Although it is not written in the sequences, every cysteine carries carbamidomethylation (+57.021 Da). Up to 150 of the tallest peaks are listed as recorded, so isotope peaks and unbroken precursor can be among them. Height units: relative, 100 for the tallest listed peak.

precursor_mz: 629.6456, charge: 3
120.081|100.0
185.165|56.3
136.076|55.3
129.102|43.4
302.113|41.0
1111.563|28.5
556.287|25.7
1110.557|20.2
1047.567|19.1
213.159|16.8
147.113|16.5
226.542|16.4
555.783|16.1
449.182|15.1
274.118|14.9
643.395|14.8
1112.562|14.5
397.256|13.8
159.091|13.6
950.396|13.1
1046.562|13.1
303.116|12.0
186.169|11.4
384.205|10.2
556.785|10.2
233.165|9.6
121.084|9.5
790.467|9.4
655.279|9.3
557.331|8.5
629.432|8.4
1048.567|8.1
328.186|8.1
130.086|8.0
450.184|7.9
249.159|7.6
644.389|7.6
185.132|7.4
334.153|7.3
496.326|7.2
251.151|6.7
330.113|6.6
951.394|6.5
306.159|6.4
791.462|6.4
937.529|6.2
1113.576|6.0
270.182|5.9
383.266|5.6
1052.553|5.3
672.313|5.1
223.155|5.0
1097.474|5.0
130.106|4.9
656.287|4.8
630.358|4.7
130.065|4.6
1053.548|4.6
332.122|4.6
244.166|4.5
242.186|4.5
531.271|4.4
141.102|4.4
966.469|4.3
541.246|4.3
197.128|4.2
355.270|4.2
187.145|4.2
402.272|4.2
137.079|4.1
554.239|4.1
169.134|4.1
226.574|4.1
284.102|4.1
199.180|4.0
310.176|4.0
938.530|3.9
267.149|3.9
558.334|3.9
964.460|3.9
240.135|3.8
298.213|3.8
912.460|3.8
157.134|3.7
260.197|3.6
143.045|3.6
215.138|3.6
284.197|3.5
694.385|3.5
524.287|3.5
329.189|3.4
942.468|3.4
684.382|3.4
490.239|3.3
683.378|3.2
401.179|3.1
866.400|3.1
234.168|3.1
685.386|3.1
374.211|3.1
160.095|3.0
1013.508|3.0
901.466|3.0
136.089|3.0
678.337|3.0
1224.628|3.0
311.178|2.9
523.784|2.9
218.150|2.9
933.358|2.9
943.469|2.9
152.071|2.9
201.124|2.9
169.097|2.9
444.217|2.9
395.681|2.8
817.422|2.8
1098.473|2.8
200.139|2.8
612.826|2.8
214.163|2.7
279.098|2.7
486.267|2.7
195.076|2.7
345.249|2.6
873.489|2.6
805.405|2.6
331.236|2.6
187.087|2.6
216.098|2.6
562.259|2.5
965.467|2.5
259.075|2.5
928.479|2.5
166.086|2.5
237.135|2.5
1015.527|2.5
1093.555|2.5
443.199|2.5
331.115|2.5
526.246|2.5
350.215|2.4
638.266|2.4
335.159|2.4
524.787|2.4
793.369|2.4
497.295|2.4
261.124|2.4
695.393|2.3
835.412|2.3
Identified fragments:
147.113 y1
260.197 y2
397.256 y3
496.326 y4
643.395 y5
790.467 y6
937.529 y7
1052.553 y8
444.217 b3
672.313 b5
950.396 b7
1097.474 b8
129.102 y1-H2O
130.086 y1-NH3
242.186 y2-H2O
240.135 b2-H2O
541.246 b4-NH3
655.279 b5-NH3
933.358 b7-NH3
384.205 internal FVH
531.271 internal FFVH
120.081 F immonium
136.076 Y immonium
159.091 W immonium
121.084 F immonium isotope
130.106 y1-H2O isotope
137.079 Y immonium isotope
160.095 W immonium isotope
656.287 b5-NH3 isotope
938.530 y7 isotope
951.394 b7 isotope
1053.548 y8 isotope
1098.473 b8 isotope
Best match: KEWNNYDFFFVHIK - very strong, 99%
Mods: none
Precursor mass error: -0.1 ppm
Share of listed intensity explained: 36%
Backbone bonds with an ion: 10 of 13
Neutral mass: 1885.915 Da
Order not shown by the fragments: K1-W3
Further peaks fit a co-eluting peptide: LVDWFIPATM[Oxidation]HPDVVK, 3+, precursor 628.66. Ions: b2 213.159, b3 328.186, y3 345.249, y5 557.331, y6 694.385, y8 942.468, y9 1013.508, y10 1110.557

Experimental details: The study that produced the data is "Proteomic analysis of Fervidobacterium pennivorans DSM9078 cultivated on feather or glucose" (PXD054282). Sample organism: Fervidobacterium pennivorans DSM 9078. The sample: strain: DSM 9078; genome: CP003260. Proteolysis: trypsin. Tandem mass spectra were obtained on Orbitrap Exploris 480.